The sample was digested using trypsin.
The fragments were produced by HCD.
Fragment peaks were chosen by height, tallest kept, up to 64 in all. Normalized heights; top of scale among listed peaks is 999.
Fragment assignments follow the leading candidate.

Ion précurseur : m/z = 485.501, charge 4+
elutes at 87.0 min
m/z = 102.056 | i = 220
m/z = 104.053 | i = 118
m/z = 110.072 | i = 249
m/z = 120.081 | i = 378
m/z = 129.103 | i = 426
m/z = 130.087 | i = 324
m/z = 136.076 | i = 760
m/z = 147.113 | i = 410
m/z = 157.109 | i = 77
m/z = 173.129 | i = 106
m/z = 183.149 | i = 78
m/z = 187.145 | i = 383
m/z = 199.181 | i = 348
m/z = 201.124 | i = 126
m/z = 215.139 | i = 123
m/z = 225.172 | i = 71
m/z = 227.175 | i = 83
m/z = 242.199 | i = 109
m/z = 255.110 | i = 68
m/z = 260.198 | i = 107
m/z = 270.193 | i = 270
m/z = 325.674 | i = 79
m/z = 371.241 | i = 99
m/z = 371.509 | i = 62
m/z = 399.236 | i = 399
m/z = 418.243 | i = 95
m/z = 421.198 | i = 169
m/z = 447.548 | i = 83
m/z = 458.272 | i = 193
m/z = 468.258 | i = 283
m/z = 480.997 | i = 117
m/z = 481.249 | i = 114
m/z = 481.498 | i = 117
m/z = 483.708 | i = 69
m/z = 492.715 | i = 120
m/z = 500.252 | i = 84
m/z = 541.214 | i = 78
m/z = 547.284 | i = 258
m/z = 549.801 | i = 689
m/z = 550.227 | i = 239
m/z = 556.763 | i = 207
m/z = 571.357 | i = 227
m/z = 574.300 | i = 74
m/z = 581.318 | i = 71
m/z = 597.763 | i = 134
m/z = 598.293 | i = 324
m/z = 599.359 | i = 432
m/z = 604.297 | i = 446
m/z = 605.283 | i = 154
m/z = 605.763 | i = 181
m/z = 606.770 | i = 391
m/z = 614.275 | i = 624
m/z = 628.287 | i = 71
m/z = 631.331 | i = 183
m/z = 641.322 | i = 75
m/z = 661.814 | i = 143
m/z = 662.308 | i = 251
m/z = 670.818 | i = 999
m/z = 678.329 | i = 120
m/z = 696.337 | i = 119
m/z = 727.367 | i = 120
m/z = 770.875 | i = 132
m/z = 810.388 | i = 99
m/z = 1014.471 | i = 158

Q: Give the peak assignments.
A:
  147.113 y1 +K
  418.243 y3 +RD
  547.284 y4 +E
  678.329 y5 +M
  421.198 y6++ +Y
  556.763 y8++ +RD
  371.509 y8+++
  614.275 y9++ +D
  670.818 y10++ +I
  447.548 y10+++
  727.367 y11++ +L
  770.875 y12++ +S
  270.193 b2 +RI
  399.236 b3 +E
  549.801 b9++
  631.331 b10++ +Y
  598.293 b14+++
  129.103 y1-H2O
  130.087 y1-NH3
  605.763 y9-NH3++
  661.814 y10-H2O++
  662.308 y10-NH3++
  468.258 b4-H2O
  242.199 a2
  371.241 a3
  480.997 parent-H2O++++
  173.129 int SL-CO
  199.181 int LI-CO
  201.124 int SL
  227.175 int LI
  550.227 int DRDY
  102.056 E immonium
  104.053 M immonium
  136.076 Y immonium
  481.249 parent-H2O++++ iso1
  481.498 parent-H2O++++ iso2

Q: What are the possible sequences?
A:
1. RIESLIDRDYMERDK, confident